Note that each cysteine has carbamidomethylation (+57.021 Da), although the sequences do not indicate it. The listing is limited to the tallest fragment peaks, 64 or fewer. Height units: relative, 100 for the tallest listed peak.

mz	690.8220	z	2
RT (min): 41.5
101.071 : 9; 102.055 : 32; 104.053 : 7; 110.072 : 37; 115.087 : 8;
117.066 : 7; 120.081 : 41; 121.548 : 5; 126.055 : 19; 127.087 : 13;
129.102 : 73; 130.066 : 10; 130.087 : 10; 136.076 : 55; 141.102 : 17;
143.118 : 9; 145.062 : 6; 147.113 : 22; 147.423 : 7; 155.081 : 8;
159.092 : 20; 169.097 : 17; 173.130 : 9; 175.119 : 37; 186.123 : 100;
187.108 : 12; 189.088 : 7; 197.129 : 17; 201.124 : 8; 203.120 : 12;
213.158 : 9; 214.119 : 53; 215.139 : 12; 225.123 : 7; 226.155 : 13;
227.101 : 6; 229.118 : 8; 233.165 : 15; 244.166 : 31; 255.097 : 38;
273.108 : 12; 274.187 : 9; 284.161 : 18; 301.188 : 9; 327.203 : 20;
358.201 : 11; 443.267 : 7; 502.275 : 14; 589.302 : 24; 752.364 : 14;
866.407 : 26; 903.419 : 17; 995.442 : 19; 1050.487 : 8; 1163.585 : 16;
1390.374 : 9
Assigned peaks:
102.06: imm E
136.08: imm Y
175.12: y1
255.10: b2-H2O
273.11: b2
274.19: y2
358.20: a3
502.28: y4
589.30: y5
752.36: y6
866.41: y7
995.44: y8
Call: [+42.0106]-TEIENYSNNVR
Reliability: 0.99
Chemical formula: C57H89N17O23
Error: -1.6 ppm
Backbone bonds with an ion: 8 of 10
Organism: Elysia crispata
Precursor neutral mass: 1379.629 Da
Order not shown by the fragments: T1-E2

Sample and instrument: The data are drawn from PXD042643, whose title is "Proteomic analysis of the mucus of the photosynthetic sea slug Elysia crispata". The biological source of the sample is Elysia crispata. Protein digestion was performed with trypsin. The fragmentation method was HCD, and the measurements were made on Q Exactive.